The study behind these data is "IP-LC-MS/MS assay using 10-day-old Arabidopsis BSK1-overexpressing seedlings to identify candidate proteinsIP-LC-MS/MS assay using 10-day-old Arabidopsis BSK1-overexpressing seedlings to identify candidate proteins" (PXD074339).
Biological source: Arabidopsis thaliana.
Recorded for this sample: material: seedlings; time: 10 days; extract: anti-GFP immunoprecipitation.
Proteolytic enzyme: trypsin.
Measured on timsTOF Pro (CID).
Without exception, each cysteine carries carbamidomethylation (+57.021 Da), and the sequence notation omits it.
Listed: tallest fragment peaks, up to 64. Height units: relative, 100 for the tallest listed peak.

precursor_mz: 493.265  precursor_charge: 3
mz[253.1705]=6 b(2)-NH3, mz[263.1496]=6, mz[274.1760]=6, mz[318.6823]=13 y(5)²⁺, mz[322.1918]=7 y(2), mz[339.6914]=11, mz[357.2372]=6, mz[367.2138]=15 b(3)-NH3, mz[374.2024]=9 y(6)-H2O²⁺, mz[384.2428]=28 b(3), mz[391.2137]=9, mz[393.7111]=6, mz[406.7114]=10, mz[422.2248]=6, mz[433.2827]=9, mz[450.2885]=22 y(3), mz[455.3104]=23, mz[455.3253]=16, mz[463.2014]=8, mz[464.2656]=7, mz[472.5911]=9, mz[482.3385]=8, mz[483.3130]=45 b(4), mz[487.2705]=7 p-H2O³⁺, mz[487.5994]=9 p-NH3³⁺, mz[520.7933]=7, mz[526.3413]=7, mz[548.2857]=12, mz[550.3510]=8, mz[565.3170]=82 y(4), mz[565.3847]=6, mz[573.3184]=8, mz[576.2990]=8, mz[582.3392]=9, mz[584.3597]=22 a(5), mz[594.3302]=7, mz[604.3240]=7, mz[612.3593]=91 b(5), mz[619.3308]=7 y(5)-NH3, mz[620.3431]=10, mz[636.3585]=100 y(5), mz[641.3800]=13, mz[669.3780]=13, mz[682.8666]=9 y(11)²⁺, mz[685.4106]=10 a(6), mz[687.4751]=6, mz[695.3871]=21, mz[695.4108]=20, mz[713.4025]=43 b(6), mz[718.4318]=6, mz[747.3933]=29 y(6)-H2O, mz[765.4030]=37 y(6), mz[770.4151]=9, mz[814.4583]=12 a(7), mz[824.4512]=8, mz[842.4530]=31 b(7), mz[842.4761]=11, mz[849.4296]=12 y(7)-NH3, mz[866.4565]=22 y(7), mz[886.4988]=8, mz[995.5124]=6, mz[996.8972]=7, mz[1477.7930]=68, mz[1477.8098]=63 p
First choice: LRNVETEADKFR, almost certain
Modifications: none | Molecular formula: C63H104N20O21 | Cleavages seen: 9 of 11 | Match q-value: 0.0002